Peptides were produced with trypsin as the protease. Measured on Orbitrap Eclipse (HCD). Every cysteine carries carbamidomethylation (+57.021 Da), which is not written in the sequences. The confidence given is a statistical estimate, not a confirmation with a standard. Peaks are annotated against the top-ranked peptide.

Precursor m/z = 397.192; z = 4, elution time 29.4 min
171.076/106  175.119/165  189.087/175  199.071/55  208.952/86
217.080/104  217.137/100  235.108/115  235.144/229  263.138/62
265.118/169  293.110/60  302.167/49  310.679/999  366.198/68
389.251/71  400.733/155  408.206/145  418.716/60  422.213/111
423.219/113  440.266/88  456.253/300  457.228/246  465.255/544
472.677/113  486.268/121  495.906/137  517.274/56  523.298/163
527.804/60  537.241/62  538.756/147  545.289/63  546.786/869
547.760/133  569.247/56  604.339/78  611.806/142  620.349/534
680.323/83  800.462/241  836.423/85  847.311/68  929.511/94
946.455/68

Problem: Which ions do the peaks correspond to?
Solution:
175.119: y1 +R
523.298: y4 +GYK
620.349: y5 +P
310.679: y5(2+)
836.423: y7 +SE
418.716: y7(2+)
547.760: y9(2+) +EE
611.806: y10(2+) +K
408.206: y10(3+)
457.228: y11(3+) +F
217.080: b2 +TD
302.167: y5-NH3(2+)
366.198: y6-H2O(2+)
538.756: y9-H2O(2+)
199.071: b2-H2O
189.087: a2

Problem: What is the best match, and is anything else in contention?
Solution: TDFKEESEPGYKR [0.99]